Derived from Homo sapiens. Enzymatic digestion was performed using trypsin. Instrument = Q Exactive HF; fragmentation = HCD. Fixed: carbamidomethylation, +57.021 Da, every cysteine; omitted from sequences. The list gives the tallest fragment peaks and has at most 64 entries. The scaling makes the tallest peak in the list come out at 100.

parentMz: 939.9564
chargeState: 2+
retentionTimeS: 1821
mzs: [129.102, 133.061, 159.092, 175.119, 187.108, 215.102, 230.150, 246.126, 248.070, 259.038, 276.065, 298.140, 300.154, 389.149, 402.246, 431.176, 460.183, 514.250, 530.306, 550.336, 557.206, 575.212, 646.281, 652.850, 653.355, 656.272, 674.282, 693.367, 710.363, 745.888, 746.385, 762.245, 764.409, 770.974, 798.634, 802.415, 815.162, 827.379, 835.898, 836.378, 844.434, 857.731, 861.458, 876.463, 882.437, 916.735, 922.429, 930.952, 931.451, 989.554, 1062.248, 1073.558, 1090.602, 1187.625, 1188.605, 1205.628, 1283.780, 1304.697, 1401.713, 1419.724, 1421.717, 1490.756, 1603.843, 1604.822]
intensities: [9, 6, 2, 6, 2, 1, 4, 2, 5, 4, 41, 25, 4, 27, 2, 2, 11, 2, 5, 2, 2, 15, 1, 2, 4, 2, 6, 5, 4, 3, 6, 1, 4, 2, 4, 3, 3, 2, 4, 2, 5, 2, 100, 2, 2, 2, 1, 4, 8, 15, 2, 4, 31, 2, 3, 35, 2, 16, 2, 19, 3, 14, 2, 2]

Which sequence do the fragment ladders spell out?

The precursor m/z of 939.9564 at charge 2+ translates to a neutral mass of 1877.898 Da.

Reading from the C-terminal end, the y series starts at water plus a proton (19.018):
y1 175.119: +156.101 = R
y3 402.246: +227.127 = possibly A + R, or L/I + N, or Q + V (order not shown)
y4 530.306: +128.060 = Q
y5 693.367: +163.061 = Y
y6 764.409: +71.042 = A
y7 861.458: +97.049 = P
y8 989.554: +128.096 = K
y9 1090.602: +101.048 = T
y10 1205.628: +115.026 = D
y11 1304.697: +99.069 = V
y12 1419.724: +115.027 = D
y13 1490.756: +71.032 = A
y14 1603.843: +113.087 = L/I
Step from the final y ion to the whole peptide (MH+): 275.06 = possibly C(+57.02) + D (order not shown)

The b ladder begins at 1.007 (a proton) and is read from the N-terminus:
b2 276.065: +275.058 = possibly C(+57.02) + D (order not shown)
b3 389.149: +113.084 = L/I
b4 460.183: +71.034 = A
b5 575.212: +115.029 = D
b6 674.282: +99.070 = V

Putting the steps together: <gap 275.058>LADVDTKPAYQ<gap 227.127>R. This is not a full sequence. Each L may be isoleucine.

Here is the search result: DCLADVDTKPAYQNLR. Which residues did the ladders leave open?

275.058 Da is DC(cam), whose residues add up to 275.058.
227.127 Da is NL, whose residues add up to 227.127.
Total: 1877.894 Da calculated, 1877.898 Da from the precursor.

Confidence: near certain
Ions assigned:
- y1, 175.12
- internal DV-CO, 187.11
- internal DV, 215.10
- internal TK, 230.15
- a2, 248.07
- b2, 276.07
- internal LAD, 300.15
- b3, 389.15
- y3, 402.25
- internal DVDT, 431.18
- b4, 460.18
- y4, 530.31
- b5-H2O, 557.21
- b5, 575.21
- y11++, 652.85
- b6-H2O, 656.27
- b6, 674.28
- y5, 693.37
- y12++, 710.36
- y13++, 745.89
- y6, 764.41
- y7-NH3, 844.43
- y7, 861.46
- y15++, 882.44
- precursor-H2O++, 930.95
- precursor-NH3++, 931.45
- y8, 989.55
- y9, 1090.60
- y10-H2O, 1187.63
- y10-NH3, 1188.61
- y10, 1205.63
- y11, 1304.70
- y12-H2O, 1401.71
- y12, 1419.72
- y13, 1490.76
- y14, 1603.84